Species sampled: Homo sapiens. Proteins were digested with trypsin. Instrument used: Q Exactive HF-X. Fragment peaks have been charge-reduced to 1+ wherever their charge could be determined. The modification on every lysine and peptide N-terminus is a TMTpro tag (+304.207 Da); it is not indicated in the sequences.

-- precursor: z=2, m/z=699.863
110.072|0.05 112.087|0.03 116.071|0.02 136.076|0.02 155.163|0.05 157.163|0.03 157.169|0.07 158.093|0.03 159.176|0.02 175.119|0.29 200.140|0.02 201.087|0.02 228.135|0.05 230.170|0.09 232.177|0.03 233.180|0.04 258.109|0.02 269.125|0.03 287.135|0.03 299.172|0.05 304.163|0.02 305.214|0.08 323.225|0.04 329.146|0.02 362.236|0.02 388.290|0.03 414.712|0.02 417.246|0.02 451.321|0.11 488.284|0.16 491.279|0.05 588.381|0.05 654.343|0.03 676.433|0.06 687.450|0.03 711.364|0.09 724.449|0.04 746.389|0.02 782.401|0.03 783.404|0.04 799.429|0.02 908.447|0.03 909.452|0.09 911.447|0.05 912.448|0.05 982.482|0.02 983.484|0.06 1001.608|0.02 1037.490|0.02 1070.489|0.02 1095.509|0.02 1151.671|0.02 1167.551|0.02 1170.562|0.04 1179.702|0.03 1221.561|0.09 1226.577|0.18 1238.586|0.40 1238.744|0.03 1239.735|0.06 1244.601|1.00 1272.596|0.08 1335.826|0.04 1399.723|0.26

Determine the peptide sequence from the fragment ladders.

Given a precursor m/z of 699.863 and a charge of 2+, the neutral mass equals 1397.711 Da.

y series (read from the C-terminus; start 19.018, water plus a proton):
y1 175.119: +156.101 = R
y2 304.163: +129.044 = E
y3 417.246: +113.083 = L/I
y4 488.284: +71.038 = A
y 908.447: +420.163 = an unassigned stretch
y 1037.490: +129.043 = E
What is left from the last y ion to MH+: 361.23 = G with the terminal +304.21

The b series goes from the N-terminus, and its starting value is a proton (1.007):
b1 362.236: +361.229 = G with the terminal +304.21
b2 491.279: +129.043 = E
b3 654.343: +163.064 = Y
b4 711.364: +57.021 = G
b5 782.401: +71.037 = A
b6 911.447: +129.046 = E
b7 982.482: +71.035 = A
MH+ - H2O - last b ion: 398.23 = an unassigned stretch

The peptide in the match is GEYGAEALER, at 1397.711 Da by calculation. Note that the steps do not separate L from I.

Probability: 99%
Explained peaks: 112.09 R-NH3 immonium; 136.08 Y immonium; 158.09 y1-NH3; 175.12 y1; 287.14 y2-NH3; 304.16 y2; 305.21 cleaved tag; 362.24 b1; 417.25 y3; 488.28 y4; 491.28 b2; 654.34 b3; 711.36 b4; 782.40 b5; 908.45 y8; 911.45 b6; 982.48 b7; 1037.49 y9